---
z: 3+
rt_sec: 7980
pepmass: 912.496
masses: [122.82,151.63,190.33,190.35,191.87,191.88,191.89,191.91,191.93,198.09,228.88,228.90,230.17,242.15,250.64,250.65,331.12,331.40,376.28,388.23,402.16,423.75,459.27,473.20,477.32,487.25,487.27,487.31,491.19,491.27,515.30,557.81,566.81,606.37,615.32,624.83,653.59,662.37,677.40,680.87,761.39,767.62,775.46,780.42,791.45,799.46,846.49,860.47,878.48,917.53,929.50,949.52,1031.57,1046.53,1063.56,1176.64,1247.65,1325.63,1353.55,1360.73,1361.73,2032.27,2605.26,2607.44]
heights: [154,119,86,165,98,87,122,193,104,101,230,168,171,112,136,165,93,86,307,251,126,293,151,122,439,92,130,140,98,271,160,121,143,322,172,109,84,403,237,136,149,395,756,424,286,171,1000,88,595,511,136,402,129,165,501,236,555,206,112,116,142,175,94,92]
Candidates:
  [TMT6plex]-GVEFIAANTDLQALNASNAETK[TMT6plex] (99%)
PTMs: a TMT 6/10/11-plex tag on the N-terminus and a TMT 6/10/11-plex tag on K22
Chemical formula: C113[13C]8H197N29[15N]2O40
Monoisotopic mass: 2734.4543 Da
Bonds covered: 17 of 21
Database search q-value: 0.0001
Protein's organism: Lacticaseibacillus rhamnosus
Neutral mass: 2734.466 Da
Residues whose order the peaks leave open: G1-E3, T9-D10, Q12-A13
Fragment matches:
846.49  b6
775.46  b5
878.48  y6
1247.65  b10
917.53  b7
1063.56  y8
477.32  y2
662.37  b4
949.52  y7
606.37  y3
376.28  y1
791.45  y5
677.40  y4
1176.64  y9
230.17  whole tag
1046.53  y8-NH3
515.30  b3
1361.73  b11 iso1
487.31  a3
1031.57  b8
402.16  internal-ANTD
1360.73  b11
242.15  internal-LQ
331.12  internal-NTD
860.47  y6-H2O

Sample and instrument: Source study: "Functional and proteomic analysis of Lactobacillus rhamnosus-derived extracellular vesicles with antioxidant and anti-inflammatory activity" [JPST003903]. Sample from Lacticaseibacillus rhamnosus. The proteins were cleaved with trypsin. Ions fragmented via HCD.